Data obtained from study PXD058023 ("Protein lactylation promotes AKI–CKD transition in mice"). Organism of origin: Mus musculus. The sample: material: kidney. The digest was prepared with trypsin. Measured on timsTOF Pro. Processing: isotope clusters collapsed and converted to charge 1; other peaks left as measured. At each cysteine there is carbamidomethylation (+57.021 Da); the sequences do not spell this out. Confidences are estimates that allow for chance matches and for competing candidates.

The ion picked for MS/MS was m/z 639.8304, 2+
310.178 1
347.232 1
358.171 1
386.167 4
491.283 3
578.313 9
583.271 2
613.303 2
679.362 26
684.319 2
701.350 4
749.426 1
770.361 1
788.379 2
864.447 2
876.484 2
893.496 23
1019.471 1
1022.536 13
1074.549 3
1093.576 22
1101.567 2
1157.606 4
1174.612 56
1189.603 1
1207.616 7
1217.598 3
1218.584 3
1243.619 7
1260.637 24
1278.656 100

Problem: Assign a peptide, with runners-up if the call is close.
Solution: {"ANAEK(+86.04)TSGSSIK": "good"}

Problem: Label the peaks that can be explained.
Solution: 1278.656 (parent), 679.362 (y7), 893.496 (y8), 1093.576 (y10), 1022.536 (y9), 578.313 (y6), 1207.616 (y11), 386.167 (b4), 701.350 (b6), 491.283 (y5), 684.319 (b6-NH3), 583.271 (b5-NH3), 788.379 (b7), 1189.603 (y11-H2O), 358.171 (a4), 770.361 (b7-H2O), 1019.471 (b10), 347.232 (y3)

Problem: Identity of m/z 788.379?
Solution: The annotation at m/z 788.379 is b7, which stands for the first 7 residues (ANAEKTS), charge 1+.

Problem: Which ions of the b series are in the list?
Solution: b4, b6, b7 and b10.